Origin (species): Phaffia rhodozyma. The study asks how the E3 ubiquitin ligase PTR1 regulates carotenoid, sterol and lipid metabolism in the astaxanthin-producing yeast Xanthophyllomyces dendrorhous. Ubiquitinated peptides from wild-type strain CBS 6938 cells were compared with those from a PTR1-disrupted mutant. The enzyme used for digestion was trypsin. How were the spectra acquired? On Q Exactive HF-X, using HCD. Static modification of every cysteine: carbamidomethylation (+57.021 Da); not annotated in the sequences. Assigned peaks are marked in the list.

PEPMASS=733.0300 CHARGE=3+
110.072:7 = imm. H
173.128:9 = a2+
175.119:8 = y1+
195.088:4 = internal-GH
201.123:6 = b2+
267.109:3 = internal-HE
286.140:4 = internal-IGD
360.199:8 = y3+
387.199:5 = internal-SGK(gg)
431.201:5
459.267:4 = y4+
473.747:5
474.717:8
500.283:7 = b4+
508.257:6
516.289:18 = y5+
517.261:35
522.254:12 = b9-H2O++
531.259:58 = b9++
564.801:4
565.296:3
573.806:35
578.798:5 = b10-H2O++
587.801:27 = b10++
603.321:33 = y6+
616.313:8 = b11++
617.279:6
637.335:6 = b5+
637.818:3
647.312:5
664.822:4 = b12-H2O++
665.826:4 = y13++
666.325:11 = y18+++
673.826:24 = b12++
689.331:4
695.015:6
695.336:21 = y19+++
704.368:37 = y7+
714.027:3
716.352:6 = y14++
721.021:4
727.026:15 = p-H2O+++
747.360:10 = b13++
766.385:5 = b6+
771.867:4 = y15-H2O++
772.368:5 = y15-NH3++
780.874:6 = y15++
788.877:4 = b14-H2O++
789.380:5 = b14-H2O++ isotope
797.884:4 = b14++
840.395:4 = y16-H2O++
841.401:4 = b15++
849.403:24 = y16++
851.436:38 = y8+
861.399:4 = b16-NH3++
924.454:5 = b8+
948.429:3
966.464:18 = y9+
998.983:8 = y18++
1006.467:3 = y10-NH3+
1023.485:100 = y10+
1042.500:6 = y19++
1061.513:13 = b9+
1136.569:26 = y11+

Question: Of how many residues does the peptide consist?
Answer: 20 amino acid residues.

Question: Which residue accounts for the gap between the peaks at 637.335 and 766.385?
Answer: Delta = 129.050; match: glutamate (E) (residue mass 129.043).

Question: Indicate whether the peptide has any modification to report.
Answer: Yes - a diglycine remnant of ubiquitin on K4.

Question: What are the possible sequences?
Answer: LSGK(gg)HETGHIGDFTSGVANR [very strong]